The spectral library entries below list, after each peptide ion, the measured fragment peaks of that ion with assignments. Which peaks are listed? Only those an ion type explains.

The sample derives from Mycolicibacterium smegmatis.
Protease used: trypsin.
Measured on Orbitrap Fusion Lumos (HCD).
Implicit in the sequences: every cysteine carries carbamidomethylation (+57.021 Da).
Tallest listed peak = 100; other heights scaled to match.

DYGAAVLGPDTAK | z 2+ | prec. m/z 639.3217
m/z 129.102 (I=9.84) y1-H2O
m/z 136.075 (I=12.51) imm. Y
m/z 218.150 (I=10.89) y2
m/z 251.101 (I=76.61) a2
m/z 279.096 (I=25.22) b2
m/z 336.117 (I=52.10) b3
m/z 478.191 (I=30.20) b5
m/z 588.295 (I=100.00) y6
m/z 701.378 (I=59.33) y7
m/z 800.446 (I=48.22) y8
m/z 871.484 (I=52.05) y9
m/z 999.547 (I=24.22) y11
Est. probability: 0.99

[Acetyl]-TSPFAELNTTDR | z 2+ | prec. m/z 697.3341
m/z 185.091 (I=31.55) internal SP
m/z 445.207 (I=41.61) internal PFAE
m/z 582.286 (I=90.21) y10 2+
m/z 606.282 (I=100.00) y5
m/z 719.365 (I=71.01) y6
m/z 848.409 (I=67.77) y7
m/z 919.443 (I=97.19) y8
m/z 1066.523 (I=42.68) y9
Est. probability: 0.99